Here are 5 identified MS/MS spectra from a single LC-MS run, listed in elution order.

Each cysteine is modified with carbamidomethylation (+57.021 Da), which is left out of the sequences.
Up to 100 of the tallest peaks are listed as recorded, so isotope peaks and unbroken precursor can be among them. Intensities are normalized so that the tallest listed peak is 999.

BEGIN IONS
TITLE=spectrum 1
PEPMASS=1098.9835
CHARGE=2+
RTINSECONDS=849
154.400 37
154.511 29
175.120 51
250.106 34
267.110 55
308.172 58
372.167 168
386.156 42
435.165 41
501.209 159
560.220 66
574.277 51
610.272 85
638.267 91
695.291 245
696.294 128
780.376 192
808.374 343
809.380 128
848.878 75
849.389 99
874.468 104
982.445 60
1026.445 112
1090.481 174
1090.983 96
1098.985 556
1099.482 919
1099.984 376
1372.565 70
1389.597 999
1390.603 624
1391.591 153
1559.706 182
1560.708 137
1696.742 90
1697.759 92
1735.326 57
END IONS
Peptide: YAHEHGIPHETCNNYQAR
Estimated confidence: 90%
Bonds covered: 7 of 17
Peak assignments: {"175.12": "y1", "267.11": "int(HE)", "308.17": "int(HGI)", "372.17": "b3", "501.21": "b4", "610.27": "a5", "638.27": "b5", "695.29": "b6", "696.29": "b6 isotope", "780.38": "a7", "808.37": "b7", "809.38": "b7 isotope", "848.88": "y14++", "1026.45": "y8", "1090.48": "precursor-NH3++", "1090.98": "precursor-NH3++ isotope", "1098.99": "precursor++", "1099.48": "precursor++ isotope", "1099.98": "precursor++ 2nd isotope", "1372.57": "y11-NH3", "1389.60": "y11", "1390.60": "y11 isotope", "1559.71": "y13", "1560.71": "y13 isotope", "1696.74": "y14", "1697.76": "y14 isotope"}

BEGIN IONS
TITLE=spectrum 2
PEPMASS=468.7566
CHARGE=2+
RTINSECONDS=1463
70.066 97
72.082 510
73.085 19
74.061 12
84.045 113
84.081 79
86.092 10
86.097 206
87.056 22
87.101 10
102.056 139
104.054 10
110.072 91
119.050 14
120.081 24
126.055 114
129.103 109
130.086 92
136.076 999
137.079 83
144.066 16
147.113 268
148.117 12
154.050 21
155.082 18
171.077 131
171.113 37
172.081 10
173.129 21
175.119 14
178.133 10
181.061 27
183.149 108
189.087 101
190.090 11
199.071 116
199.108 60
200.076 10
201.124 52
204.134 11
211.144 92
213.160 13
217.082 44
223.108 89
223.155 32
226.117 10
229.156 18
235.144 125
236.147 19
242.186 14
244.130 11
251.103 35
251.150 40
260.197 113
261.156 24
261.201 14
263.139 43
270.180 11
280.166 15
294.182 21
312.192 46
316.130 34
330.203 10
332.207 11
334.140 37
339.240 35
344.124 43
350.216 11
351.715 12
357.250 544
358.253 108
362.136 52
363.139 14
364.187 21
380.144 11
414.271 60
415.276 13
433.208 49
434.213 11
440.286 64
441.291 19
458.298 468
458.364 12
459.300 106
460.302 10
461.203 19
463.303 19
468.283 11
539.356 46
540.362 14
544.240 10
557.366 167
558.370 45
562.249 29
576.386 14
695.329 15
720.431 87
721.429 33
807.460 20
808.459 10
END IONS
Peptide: ESYVTPLK
Estimated confidence: 99%
Bonds covered: 7 of 7
Peak assignments: {"70.07": "immonium P", "72.08": "immonium V", "73.09": "immonium V isotope", "74.06": "immonium T", "84.05": "immonium E-H2O", "84.08": "immonium K-NH3", "86.10": "immonium L/I", "87.10": "immonium L/I isotope", "102.06": "a1", "129.10": "y1-H2O", "130.09": "y1-NH3", "136.08": "immonium Y", "137.08": "immonium Y isotope", "147.11": "y1", "148.12": "y1 isotope", "171.11": "int(TP-CO)", "173.13": "int(VT-CO)", "183.15": "int(PL-CO)", "189.09": "a2", "190.09": "a2 isotope", "199.07": "b2-H2O", "199.11": "int(TP)", "200.08": "b2-H2O isotope", "201.12": "int(VT)", "211.14": "int(PL)", "217.08": "b2", "223.11": "int(SY-CO)", "235.14": "int(YV-CO)", "236.15": "int(YV-CO) isotope", "242.19": "y2-H2O", "251.10": "int(SY)", "260.20": "y2", "261.20": "y2 isotope", "263.14": "int(YV)", "270.18": "y5-H2O++", "294.18": "int(TPL-H2O)", "312.19": "int(TPL)", "339.24": "y3-H2O", "351.72": "y6-H2O++", "357.25": "y3", "358.25": "y3 isotope", "362.14": "b3-H2O", "363.14": "b3-H2O isotope", "364.19": "int(YVT)", "380.14": "b3", "440.29": "y4-H2O", "441.29": "y4-H2O isotope", "458.30": "y4", "459.30": "y4 isotope", "460.30": "y4 2nd isotope", "461.20": "b4-H2O", "539.36": "y5-H2O", "540.36": "y5-H2O isotope", "557.37": "y5", "558.37": "y5 isotope", "562.25": "b5-H2O", "720.43": "y6", "721.43": "y6 isotope", "807.46": "y7", "808.46": "y7 isotope"}

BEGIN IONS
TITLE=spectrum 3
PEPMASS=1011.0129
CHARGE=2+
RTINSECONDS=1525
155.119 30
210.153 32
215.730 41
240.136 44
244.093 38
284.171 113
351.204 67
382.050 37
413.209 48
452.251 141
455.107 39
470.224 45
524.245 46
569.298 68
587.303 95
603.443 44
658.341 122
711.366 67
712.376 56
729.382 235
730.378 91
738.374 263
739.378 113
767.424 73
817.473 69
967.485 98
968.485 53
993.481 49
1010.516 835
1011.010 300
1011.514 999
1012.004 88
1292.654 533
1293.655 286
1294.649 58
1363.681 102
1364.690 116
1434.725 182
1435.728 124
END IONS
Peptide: KEETVAAPLDSAAPVEEHK
Estimated confidence: 90%
Bonds covered: 7 of 18
Peak assignments: {"240.14": "b2-H2O", "284.17": "y2", "413.21": "y3", "470.22": "b4-H2O", "524.25": "y4-H2O", "569.30": "b5-H2O", "587.30": "b5", "658.34": "b6", "711.37": "b7-H2O", "712.38": "b7-H2O isotope", "729.38": "b7", "738.37": "y6", "739.38": "y6 isotope", "967.49": "y9", "968.49": "y9 isotope", "1011.01": "precursor++", "1292.65": "y12", "1293.66": "y12 isotope", "1294.65": "y12 2nd isotope", "1363.68": "y13", "1364.69": "y13 isotope", "1434.73": "y14", "1435.73": "y14 isotope"}

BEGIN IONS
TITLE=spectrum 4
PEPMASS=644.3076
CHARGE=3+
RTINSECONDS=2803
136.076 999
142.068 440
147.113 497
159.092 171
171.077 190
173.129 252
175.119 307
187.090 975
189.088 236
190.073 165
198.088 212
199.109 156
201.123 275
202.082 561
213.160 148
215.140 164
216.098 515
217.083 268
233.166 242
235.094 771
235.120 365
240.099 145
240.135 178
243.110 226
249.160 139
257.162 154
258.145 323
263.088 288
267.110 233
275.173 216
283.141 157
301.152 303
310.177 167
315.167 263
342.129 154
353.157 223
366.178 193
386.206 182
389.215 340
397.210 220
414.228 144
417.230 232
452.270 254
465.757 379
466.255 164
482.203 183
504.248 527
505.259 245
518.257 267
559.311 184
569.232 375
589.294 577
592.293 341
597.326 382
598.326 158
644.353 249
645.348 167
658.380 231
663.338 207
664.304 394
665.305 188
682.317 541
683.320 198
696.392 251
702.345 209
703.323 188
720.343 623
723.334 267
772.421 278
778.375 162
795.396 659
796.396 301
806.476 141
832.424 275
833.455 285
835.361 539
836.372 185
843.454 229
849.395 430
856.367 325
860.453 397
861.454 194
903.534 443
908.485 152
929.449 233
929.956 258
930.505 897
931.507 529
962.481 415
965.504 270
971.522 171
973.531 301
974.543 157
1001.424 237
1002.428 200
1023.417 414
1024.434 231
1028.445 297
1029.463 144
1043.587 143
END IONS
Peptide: NTHESLLLGMDMAENQK
Estimated confidence: 99%
Bonds covered: 15 of 16
Peak assignments: {"147.11": "y1", "198.09": "b2-H2O", "216.10": "b2", "257.16": "y2-H2O", "258.15": "y2-NH3", "275.17": "y2", "353.16": "b3", "389.22": "y3", "482.20": "b4", "518.26": "y4", "569.23": "b5", "589.29": "y5", "664.30": "b6-H2O", "665.31": "b6-H2O isotope", "682.32": "b6", "683.32": "b6 isotope", "720.34": "y6", "778.38": "b7-NH3", "795.40": "b7", "796.40": "b7 isotope", "835.36": "y7", "908.49": "b8", "965.50": "b9", "1023.42": "y9"}

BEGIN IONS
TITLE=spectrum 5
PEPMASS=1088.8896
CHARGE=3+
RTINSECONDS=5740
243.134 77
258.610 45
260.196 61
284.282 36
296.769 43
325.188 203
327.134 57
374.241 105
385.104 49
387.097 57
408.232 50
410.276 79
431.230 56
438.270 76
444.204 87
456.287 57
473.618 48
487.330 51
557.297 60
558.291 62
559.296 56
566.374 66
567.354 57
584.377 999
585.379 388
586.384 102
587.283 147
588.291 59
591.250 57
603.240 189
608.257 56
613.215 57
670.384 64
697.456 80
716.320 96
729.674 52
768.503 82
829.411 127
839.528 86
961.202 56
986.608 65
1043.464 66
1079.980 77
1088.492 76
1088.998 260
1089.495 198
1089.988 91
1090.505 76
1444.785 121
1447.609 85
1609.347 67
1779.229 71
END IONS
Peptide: ELMNVPDNFEILFMQGGGTGQFAAIPLNLK
Estimated confidence: 90%
Bonds covered: 10 of 29
Peak assignments: {"243.13": "b2", "260.20": "y2", "325.19": "int(PLN)", "374.24": "y3", "438.27": "int(IPLN)", "487.33": "y4", "567.35": "y5-NH3", "584.38": "y5", "585.38": "y5 isotope", "586.38": "y5 2nd isotope", "587.28": "b5", "588.29": "b5 isotope", "603.24": "int(PDNFE)", "697.46": "y6", "768.50": "y7", "839.53": "y8", "986.61": "y9", "1043.46": "b9-NH3"}

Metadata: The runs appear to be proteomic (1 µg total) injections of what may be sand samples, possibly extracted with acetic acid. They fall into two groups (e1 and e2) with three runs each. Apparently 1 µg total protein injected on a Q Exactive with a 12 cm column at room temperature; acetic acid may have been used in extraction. Digestion protease: trypsin. Fragmentation mode: HCD.